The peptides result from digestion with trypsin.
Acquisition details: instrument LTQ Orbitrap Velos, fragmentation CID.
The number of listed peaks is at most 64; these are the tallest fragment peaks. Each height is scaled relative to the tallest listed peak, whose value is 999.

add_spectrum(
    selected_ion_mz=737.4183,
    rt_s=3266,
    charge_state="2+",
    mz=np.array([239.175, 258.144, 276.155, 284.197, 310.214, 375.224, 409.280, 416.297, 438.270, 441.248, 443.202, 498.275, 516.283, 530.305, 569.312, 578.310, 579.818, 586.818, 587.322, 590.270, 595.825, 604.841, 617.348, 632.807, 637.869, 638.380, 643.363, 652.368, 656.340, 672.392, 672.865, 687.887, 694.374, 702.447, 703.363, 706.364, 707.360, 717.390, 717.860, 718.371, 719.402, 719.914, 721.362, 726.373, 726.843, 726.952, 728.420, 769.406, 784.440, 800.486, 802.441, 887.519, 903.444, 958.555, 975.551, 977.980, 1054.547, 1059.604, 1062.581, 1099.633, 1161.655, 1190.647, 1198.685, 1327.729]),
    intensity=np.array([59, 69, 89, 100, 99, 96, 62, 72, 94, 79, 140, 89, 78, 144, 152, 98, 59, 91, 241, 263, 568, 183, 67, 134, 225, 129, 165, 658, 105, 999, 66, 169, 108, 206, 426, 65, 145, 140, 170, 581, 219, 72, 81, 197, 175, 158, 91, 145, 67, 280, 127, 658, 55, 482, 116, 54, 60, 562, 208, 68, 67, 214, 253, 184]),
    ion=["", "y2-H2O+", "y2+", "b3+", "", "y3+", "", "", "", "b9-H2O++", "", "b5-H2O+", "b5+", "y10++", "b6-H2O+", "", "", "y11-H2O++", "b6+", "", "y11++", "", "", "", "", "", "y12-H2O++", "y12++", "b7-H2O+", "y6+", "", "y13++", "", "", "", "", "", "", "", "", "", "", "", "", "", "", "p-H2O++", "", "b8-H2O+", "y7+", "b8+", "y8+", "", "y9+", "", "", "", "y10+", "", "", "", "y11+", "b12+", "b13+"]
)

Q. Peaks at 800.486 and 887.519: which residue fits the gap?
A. A difference of 87.033 is observed; it matches serine (S), residue mass 87.032.

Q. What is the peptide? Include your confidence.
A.
* VAIMTASKPSLVEK	0.99